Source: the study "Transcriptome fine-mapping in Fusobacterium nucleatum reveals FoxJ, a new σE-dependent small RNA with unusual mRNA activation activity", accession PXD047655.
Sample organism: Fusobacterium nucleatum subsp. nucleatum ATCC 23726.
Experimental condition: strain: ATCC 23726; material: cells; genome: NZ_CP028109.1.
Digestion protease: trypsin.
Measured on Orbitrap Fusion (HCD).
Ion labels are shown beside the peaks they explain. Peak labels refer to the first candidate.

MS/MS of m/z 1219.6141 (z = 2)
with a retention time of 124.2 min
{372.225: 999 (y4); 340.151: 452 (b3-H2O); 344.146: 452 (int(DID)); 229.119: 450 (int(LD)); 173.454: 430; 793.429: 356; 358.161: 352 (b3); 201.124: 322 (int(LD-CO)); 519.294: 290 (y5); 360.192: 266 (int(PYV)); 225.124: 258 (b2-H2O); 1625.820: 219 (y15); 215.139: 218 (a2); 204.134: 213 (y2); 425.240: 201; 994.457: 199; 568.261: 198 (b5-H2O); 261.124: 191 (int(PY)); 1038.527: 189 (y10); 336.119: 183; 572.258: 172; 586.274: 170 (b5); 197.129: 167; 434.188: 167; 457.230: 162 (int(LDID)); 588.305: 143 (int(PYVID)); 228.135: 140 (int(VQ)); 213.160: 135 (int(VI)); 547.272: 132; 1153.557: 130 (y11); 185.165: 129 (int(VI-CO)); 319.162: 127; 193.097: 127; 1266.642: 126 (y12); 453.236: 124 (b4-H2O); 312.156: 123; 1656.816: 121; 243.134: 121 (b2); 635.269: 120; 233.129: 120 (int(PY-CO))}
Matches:
1. ELDIDVQPYVIDGAYDLFPAGK	0.90
Mods: none
Elemental formula: C113H168N24O36
Mass error: +3.4 ppm
Intensity explained: 71%
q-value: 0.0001
Protein: Putative acyl carrier protein (HMPREF0397_0910, D5RCH5)
Protein's organism: Fusobacterium nucleatum
Precursor neutral mass: 2437.214 Da
Order taken from the database: E1-L2, I4-D5, V6-Q7, P8-V10, G13-L17, P19-A20, G21-K22